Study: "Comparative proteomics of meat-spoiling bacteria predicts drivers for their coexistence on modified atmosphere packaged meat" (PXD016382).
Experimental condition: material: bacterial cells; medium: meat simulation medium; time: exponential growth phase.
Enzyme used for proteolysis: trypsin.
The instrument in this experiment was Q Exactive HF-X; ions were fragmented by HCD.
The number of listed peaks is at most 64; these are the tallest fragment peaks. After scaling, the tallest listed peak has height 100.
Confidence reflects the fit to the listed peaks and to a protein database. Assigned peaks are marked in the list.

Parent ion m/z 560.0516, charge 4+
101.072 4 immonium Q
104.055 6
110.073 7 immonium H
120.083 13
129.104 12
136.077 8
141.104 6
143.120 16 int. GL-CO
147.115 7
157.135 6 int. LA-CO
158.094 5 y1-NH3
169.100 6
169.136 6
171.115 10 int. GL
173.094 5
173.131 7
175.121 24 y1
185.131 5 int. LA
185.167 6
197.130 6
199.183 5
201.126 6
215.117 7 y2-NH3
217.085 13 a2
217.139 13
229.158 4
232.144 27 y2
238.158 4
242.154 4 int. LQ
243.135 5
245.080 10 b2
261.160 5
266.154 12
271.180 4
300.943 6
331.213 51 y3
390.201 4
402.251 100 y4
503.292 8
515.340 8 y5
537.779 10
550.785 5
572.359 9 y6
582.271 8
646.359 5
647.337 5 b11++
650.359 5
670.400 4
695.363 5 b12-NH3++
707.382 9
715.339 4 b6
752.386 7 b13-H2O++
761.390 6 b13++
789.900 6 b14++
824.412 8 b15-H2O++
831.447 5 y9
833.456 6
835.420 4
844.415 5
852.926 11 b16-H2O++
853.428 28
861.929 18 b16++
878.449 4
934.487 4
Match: DEDNKLQLVHTLN(+0.98)GSGLAVGR
Posterior probability: 95%
Elemental formula: C94H157N29O34 | Calculated monoisotopic mass: 2236.1448 Da | Precursor error: +14.5 ppm | Matched intensity: 59% | Cleavages seen: 12 of 20 | Neutral mass: 2236.177 Da